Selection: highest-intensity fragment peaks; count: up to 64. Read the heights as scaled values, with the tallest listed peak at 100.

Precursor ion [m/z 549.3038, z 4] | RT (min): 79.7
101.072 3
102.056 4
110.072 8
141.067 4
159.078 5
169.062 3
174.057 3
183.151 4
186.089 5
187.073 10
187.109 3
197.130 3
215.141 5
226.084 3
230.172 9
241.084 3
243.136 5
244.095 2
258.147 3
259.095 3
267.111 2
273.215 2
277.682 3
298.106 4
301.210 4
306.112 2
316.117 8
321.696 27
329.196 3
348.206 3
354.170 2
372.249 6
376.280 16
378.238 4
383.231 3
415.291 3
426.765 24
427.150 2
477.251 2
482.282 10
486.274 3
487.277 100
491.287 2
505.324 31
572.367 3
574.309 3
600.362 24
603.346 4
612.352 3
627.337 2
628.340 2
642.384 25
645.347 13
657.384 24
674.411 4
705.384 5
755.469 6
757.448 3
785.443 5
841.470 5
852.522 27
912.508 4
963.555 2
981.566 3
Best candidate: [TMT6plex]-AADLGQGEELEPLHEK[TMT6plex] [almost certain]
Chemical formula: C90[13C]8H158N22[15N]2O32 | Calculated mass: 2193.1683 Da | Mass error: +8.1 ppm | Explained intensity: 84% | Organism: Desulfitobacterium hafniense | Peptide ends: one end was not made by the enzyme | Order taken from the database: G7-E8, E9-L10
What each peak is: 101.072 -> imm. Q, 102.056 -> imm. E, 110.072 -> imm. H, 159.078 -> internal AD-28, 186.089 -> internal GQ, 187.073 -> internal AD, 215.141 -> internal EL-28, 230.172 -> tag ion, 241.084 -> internal EE-18, 243.136 -> internal EL, 259.095 -> internal EE, 267.111 -> internal HE, 273.215 -> a1, 298.106 -> internal GEE-18, 301.210 -> b1, 316.117 -> internal GEE, 321.696 -> y3^2+, 348.206 -> internal PLH, 372.249 -> b2, 376.280 -> y1, 378.238 -> y4^2+, 426.765 -> y5^2+, 477.251 -> internal EPLH, 482.282 -> y6-18^2+, 487.277 -> b3, 491.287 -> y6^2+, 505.324 -> y2, 572.367 -> a4, 600.362 -> b4, 603.346 -> y8-18^2+, 612.352 -> y8^2+, 642.384 -> y3, 657.384 -> b5, 705.384 -> y10^2+, 755.469 -> y4, 757.448 -> a6, 785.443 -> b6, 852.522 -> y5, 963.555 -> y6-18, 981.566 -> y6

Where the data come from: Sample origin: Desulfitobacterium hafniense DCB-2. Sample details: strain: DCB-2; material: cells; extract: OFF-Gel peptide fraction; fraction: 01. Enzymatic digestion was performed using trypsin. The measurements used Orbitrap Fusion Lumos as the mass spectrometer and HCD for fragmentation.